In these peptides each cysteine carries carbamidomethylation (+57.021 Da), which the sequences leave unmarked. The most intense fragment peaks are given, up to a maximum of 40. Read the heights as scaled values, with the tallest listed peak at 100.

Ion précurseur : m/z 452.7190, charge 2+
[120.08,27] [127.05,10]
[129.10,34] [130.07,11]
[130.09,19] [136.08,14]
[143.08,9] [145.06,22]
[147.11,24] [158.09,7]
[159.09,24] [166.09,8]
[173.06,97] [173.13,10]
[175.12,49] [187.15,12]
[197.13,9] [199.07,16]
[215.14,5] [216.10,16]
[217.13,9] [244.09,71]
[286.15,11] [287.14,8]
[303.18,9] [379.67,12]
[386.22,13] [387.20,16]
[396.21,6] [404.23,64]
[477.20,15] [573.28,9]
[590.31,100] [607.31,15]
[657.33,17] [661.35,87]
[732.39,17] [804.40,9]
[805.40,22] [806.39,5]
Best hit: DGAAWTQR
Estimated confidence: 0.99
PTMs: none; Chemical formula: C38H57N13O13; Monoisotopic mass: 903.4199 Da; Precursor mass error: +3.9 ppm; Share of listed intensity explained: 67%; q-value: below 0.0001; Organism: Arabidopsis thaliana; Observed mass: 903.423 Da
Ions assigned: y1 (175.12); y2 (303.18); y3 (404.23); y4 (590.31); y5 (661.35); y6 (732.39); b2 (173.06); b3 (244.09); y1-NH3 (158.09); y2-NH3 (286.15); y3-H2O (386.22); y3-NH3 (387.20); y4-NH3 (573.28); y4-NH3^2 (287.14); a2 (145.06); a3 (216.10); internal-AA (143.08); W immonium (159.09)

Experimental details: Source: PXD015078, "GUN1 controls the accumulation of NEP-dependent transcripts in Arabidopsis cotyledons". Source organism: Arabidopsis thaliana. Sample details: strain: Col-0; genotype: wild type; material: seedlings (cotyledons); treatment: lincomycin; time: 6 days after sowing; extract: soluble protein fraction. The peptides result from digestion with trypsin. The instrument was Q Exactive.